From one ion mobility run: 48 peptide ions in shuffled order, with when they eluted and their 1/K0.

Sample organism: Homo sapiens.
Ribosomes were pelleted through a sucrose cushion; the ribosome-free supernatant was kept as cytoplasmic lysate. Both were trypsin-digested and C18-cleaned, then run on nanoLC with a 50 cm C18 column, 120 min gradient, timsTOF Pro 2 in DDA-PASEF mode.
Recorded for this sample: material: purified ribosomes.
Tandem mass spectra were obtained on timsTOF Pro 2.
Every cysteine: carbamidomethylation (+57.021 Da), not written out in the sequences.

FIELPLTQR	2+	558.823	77.4	0.883
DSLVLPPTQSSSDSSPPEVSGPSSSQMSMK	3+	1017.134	74.8	1.053
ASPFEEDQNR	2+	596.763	23.7	0.871
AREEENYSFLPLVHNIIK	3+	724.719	86.9	0.966
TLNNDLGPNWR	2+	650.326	52.9	0.930
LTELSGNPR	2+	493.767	23.5	0.834
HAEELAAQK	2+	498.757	9.6	0.824
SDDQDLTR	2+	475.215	12.1	0.783
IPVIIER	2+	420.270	54.4	0.776
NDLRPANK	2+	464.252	9.0	0.764
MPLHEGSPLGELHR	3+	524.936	45.6	0.794
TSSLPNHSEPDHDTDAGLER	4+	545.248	25.4	0.854
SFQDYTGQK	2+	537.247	25.5	0.842
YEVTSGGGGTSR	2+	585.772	14.7	0.864
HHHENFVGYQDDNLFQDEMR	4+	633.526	58.7	0.877
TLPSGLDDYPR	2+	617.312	54.5	0.940
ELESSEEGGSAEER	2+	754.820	14.9	0.965
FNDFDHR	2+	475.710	17.8	0.798
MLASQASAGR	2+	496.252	16.5	0.780
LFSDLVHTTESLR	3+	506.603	71.0	0.800
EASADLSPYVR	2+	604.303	46.8	0.901
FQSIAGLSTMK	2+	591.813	61.7	0.924
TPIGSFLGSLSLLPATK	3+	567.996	104.7	0.875
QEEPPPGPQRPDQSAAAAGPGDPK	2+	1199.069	29.3	1.219
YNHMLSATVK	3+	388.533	26.1	0.721
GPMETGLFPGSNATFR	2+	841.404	77.1	1.082
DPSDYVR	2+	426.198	25.3	0.768
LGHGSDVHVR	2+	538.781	10.0	0.849
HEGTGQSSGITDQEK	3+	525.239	10.4	0.741
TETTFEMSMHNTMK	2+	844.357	46.2	1.083
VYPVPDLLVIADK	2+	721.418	102.0	0.983
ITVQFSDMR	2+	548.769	57.8	0.865
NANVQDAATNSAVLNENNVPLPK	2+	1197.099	70.1	1.235
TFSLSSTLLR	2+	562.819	78.1	0.890
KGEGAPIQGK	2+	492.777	9.5	0.806
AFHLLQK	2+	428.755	34.8	0.783
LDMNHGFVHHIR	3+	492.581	31.1	0.780
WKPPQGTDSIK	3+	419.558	32.9	0.762
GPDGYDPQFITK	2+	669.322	54.9	0.954
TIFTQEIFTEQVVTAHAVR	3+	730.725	85.8	0.994
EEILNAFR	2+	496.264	61.3	0.847
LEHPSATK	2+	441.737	9.1	0.775
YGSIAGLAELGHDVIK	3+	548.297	81.0	0.897
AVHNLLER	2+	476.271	24.4	0.830
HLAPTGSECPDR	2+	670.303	15.2	0.915
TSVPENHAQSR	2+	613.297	9.1	0.889
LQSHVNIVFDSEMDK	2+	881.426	60.3	1.097
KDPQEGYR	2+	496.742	9.0	0.793